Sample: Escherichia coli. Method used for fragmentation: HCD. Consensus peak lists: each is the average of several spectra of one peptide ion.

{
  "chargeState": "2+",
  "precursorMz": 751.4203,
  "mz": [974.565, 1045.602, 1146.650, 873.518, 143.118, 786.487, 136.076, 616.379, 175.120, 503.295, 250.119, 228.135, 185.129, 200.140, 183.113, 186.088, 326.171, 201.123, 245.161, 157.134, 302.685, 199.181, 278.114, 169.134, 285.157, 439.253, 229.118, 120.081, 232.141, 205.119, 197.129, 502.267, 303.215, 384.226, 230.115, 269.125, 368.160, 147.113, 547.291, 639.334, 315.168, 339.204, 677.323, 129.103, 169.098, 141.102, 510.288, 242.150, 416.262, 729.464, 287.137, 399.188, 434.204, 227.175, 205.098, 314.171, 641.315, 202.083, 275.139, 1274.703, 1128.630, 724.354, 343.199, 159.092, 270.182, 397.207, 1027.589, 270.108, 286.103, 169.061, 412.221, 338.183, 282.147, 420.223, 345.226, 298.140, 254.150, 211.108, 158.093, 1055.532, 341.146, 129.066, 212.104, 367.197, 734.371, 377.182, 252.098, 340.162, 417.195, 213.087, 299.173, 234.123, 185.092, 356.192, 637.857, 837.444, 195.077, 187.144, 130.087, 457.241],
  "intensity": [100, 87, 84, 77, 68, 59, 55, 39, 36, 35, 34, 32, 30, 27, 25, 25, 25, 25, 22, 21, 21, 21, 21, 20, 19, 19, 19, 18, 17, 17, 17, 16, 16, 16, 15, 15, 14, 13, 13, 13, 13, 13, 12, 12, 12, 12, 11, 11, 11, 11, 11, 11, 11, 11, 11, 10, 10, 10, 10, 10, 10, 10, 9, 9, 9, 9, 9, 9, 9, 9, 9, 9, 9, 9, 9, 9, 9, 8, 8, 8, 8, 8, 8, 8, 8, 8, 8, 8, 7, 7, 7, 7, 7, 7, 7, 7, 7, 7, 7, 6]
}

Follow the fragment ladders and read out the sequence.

For precursor m/z 751.4203 and charge 2+: neutral mass 1500.826 Da.

In the y series, reading runs from the C-terminus and begins at water plus a proton (19.018):
y1 175.120: +156.102 = R
y2 232.141: +57.021 = G
y3 345.226: +113.085 = L/I
y4 416.262: +71.036 = A
y5 503.295: +87.033 = S
y6 616.379: +113.084 = L/I
y7 729.464: +113.085 = L/I
y8 786.487: +57.023 = G
y9 873.518: +87.031 = S
y10 974.565: +101.047 = T
y11 1045.602: +71.037 = A
y12 1146.650: +101.048 = T
y13 1274.703: +128.053 = Q
MH+ - last y ion: 227.13 = a gap that fits A + R, or L/I + N, or Q + V (order open)

b ions in order from the N-terminus, measured from a proton (1.007):
b(n) 228.135: +227.128 = a gap that fits A + R, or L/I + N, or Q + V (order open)
b(n) 356.192: +128.057 = Q
b(n) 457.241: +101.049 = T

Together the steps give <gap 227.128>QTATSGLLSALGR, with each open stretch written as its mass. Any L could be I.

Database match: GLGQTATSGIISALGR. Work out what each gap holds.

227.128: GLG, 227.127 by calculation
Total: 1500.826 Da calculated, 1500.826 Da from the precursor.

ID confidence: 99%
Identified fragments:
a2: 143.118
internal AL-CO: 157.134
y1-NH3: 158.093
y1: 175.120
internal IS-H2O: 183.113
internal AL: 185.129
internal GQ: 186.088
internal II-CO: 199.181
a3: 200.140
internal IS: 201.123
internal QT-H2O: 212.104
internal II: 227.175
b3: 228.135
internal QT: 230.115
y2: 232.141
internal ALG: 242.150
internal GQT-H2O: 269.125
internal GQT: 287.137
internal LGQ: 299.173
b4-H2O: 338.183
y3: 345.226
b4: 356.192
y4: 416.262
b5: 457.241
y5: 503.295
y6: 616.379
y13(2+): 637.857
y7: 729.464
y8: 786.487
y9: 873.518
y10: 974.565
y11-H2O: 1027.589
y11: 1045.602
y12-H2O: 1128.630
y12: 1146.650
y13: 1274.703